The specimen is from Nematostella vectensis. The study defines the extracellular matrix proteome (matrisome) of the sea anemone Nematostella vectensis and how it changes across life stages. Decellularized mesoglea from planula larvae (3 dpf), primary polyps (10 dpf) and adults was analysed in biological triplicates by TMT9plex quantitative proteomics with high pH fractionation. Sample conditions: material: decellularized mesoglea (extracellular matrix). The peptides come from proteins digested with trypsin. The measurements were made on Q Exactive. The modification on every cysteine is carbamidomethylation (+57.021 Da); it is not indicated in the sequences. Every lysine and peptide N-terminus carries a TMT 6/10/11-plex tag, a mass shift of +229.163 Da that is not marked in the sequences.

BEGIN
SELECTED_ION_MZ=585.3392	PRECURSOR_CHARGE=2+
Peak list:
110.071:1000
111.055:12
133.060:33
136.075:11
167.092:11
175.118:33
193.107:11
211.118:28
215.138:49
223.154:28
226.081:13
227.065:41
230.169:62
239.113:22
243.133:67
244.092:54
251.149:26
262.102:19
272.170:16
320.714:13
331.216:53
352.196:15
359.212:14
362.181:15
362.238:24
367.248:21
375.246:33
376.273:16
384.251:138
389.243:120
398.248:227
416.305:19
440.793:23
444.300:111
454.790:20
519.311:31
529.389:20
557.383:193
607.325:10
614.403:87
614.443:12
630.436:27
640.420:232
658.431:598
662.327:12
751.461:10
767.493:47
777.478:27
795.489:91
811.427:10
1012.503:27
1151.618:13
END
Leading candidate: TIITHIEN
Match probability: 99%
Molecular formula: C49[13C]4H89N12[15N]O16 | Mass error: -1.4 ppm | Cleavages seen: 7 of 7 | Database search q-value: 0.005 | Protein match: Large ribosomal subunit protein uL6 (NEMVEDRAFT_v1g242566, A7S3C2) | Taxon: Nematostella vectensis | Peptide ends: one end was not made by the enzyme | Residues whose order the peaks leave open: none
Identified fragments:
  133.060 y1
  262.102 y2
  331.216 b1
  444.300 b2
  557.383 b3
  658.431 b4
  795.489 b5
  398.248 b5^2
  454.790 b6^2
  519.311 b7^2
  244.092 y2-18
  640.420 b4-18
  777.478 b5-18
  389.243 b5-18^2
  416.305 a2
  529.389 a3
  630.436 a4
  767.493 a5
  211.118 internal TH-28
  215.138 internal IT
  223.154 internal HI-28
  239.113 internal TH
  243.133 internal IE
  251.149 internal HI
  352.196 internal ITH
  110.071 Imm-H
  230.169 cleaved tag